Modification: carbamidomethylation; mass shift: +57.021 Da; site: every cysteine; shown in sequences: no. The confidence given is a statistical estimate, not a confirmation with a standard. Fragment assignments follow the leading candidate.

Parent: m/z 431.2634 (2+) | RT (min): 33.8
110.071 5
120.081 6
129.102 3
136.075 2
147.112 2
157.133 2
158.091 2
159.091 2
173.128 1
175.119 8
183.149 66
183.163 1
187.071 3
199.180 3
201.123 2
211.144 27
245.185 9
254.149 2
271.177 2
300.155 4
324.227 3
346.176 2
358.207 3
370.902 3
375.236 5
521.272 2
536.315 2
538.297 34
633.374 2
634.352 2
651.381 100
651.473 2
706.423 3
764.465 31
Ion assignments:
175.119	y1
375.236	y3
538.297	y4
651.381	y5
764.465	y6
211.144	b2
324.227	b3
158.091	y1-NH3
358.207	y3-NH3
521.272	y4-NH3
633.374	y5-H2O
634.352	y5-NH3
183.149	a2
173.128	VT-CO internal
201.123	VT internal
136.075	immonium Y
Rank 1: PLLYVTR
Confidence: unlikely
Alternative assignments: PLLYLSR [unlikely]; PLIYSLR [unlikely]; PIIYSLR [unlikely]
Observed mass: 860.512 Da

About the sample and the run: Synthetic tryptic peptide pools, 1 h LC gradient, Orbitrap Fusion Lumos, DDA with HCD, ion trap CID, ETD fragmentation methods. Sample details: run type: standard; material: synthetic tryptic peptide pool. Fragmentation method: HCD. No biological sample was used; the peptides were synthesised.